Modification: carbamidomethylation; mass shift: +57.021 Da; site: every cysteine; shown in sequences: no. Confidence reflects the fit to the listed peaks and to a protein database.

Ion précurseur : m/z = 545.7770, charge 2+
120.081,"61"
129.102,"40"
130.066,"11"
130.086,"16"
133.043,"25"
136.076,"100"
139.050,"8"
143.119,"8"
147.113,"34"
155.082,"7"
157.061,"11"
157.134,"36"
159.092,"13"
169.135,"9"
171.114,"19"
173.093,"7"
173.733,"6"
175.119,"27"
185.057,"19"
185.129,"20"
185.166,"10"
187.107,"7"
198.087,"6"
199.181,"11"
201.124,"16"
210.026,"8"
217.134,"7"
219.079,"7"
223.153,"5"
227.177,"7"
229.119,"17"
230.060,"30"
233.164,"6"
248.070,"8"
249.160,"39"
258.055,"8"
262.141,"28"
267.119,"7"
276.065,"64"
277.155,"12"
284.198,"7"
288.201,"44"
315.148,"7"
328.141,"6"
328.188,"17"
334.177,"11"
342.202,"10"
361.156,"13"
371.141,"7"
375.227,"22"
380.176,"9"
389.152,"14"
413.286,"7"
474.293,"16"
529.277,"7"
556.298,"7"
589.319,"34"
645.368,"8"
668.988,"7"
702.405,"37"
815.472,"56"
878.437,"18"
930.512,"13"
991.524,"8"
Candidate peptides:
* CDILDVLDK, very strong
Modified residues: only the fixed ones
Theoretical neutral mass: 1089.5376 Da
Bonds covered: 8 of 8
Protein: 14-3-3 protein epsilon (YWHAE, P62258)
Residues: 98-106
Organism: Homo sapiens
Termini: one end was not made by the enzyme
Labelled peaks: y1 at 147.113, y2 at 262.141, y3 at 375.227, y4 at 474.293, y5 at 589.319, y6 at 702.405, y7 at 815.472, y8 at 930.512, b2 at 276.065, b3 at 389.152, y1-H2O at 129.102, y1-NH3 at 130.086, b2-H2O at 258.055, b3-H2O at 371.141, a1 at 133.043, a2 at 248.070, a3 at 361.156, internal LDV at 328.188, internal DIL at 342.202

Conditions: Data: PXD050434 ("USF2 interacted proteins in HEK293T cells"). The sample analysed here came from Homo sapiens. Experimental condition: strain: HEK293T; material: cells; genotype: overexpression of GFP-USF2; treatment: GFP-Trap pull-down (bait GFP-USF2); extract: GFP-Trap eluate. The peptides result from digestion with trypsin. Instrument = Orbitrap Exploris 240; fragmentation = HCD.